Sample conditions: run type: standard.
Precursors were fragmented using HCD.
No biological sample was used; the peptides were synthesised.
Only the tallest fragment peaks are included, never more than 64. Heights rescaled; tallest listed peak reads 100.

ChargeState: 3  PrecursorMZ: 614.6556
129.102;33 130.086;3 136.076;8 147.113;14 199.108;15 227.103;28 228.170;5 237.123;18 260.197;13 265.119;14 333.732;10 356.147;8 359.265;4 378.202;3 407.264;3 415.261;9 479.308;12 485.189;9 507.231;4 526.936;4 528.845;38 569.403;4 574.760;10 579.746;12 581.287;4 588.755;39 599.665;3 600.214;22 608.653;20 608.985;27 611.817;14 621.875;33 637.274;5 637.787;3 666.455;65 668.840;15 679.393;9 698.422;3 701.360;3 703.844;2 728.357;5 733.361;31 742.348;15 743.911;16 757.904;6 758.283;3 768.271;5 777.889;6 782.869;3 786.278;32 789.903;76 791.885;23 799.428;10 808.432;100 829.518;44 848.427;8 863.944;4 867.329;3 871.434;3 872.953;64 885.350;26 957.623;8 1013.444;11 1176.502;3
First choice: PEEEDGEVKYPPIVIK (firm)
Modified residues: none | Monoisotopic mass: 1840.9458 Da
Labelled peaks: 129.102 [y1-H2O], 130.086 [y1-NH3], 136.076 [immonium Y], 147.113 [y1], 199.108 [a2], 227.103 [b2], 228.170 [VK internal], 260.197 [y2], 333.732 [y6++], 356.147 [b3], 359.265 [y3], 407.264 [PPIV internal], 415.261 [y7++], 479.308 [y8++], 485.189 [b4], 528.845 [y9++], 569.403 [y5], 579.746 [b10-H2O++], 588.755 [b10++], 600.214 [b5], 608.653 [parent-H2O+++], 608.985 [parent-NH3+++], 621.875 [y11++], 666.455 [y6], 679.393 [y12++], 742.348 [b13++], 743.911 [y13++], 758.283 [a7], 768.271 [b7-H2O], 786.278 [b7], 791.885 [b14++], 799.428 [y14-H2O++], 808.432 [y14++], 829.518 [y7], 848.427 [b15++], 863.944 [y15-H2O++], 867.329 [b8-H2O], 872.953 [y15++], 885.350 [b8], 957.623 [y8], 1013.444 [b9], 1176.502 [b10]